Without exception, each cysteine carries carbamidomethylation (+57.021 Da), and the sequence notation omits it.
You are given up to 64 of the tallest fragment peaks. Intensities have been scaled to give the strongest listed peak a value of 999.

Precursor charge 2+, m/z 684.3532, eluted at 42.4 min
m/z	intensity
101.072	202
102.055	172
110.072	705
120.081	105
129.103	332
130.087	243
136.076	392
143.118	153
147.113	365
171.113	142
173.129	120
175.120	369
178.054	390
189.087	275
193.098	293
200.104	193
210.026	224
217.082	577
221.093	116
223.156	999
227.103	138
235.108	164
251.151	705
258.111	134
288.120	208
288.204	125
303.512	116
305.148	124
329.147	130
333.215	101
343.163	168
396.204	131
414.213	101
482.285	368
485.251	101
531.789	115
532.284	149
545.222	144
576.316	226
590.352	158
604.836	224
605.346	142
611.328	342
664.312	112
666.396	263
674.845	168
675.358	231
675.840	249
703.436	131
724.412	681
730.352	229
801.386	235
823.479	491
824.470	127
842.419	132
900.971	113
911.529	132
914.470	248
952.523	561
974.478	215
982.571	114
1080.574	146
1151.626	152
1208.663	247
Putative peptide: SEAQEVLEGHLR
Confidence: secure
Molecular formula: C57H94N18O21
Calculated monoisotopic mass: 1366.6841 Da
Precursor error: +5.7 ppm
Explained intensity: 41%
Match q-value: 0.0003
Protein match: Flotillin family protein (KB449_15910, A0ABT6TI35)
Stretches of unproven order: S1-E2, G9-H10
Peak labels: y1 = 175.120; y2 = 288.204; y4 = 482.285; y5 = 611.328; y6 = 724.412; y7 = 823.479; y8 = 952.523; y9 = 1080.574; y10 = 1151.626; y10(2+) = 576.316; b2 = 217.082; b3 = 288.120; b5 = 545.222; y9-H2O(2+) = 531.789; y9-NH3(2+) = 532.284; a2 = 189.087; parent-NH3(2+) = 675.840; internal-EAQ = 329.147; imm(Q) = 101.072; imm(E) = 102.055; imm(H) = 110.072
Probably mixed in: HIYAVGSNPEAAHLSGISVK (3+), giving y1 = 147.113; b2 = 251.151; y3 = 333.215; b3 = 414.213; b4 = 485.251; y6 = 590.352; y7 = 703.436; b8 = 842.419; y9 = 911.529; y10 = 982.571; y12 = 1208.663

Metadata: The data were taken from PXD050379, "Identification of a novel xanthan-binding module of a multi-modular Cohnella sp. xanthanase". Sample source (organism): Cohnella sp. The sample: strain: 56 VKM B-36720; genome: JAZDQE000000000; material: culture supernatant (secretome); extract: in-gel tryptic digest. Protease for the digest: trypsin. Setup: Q Exactive HF, HCD.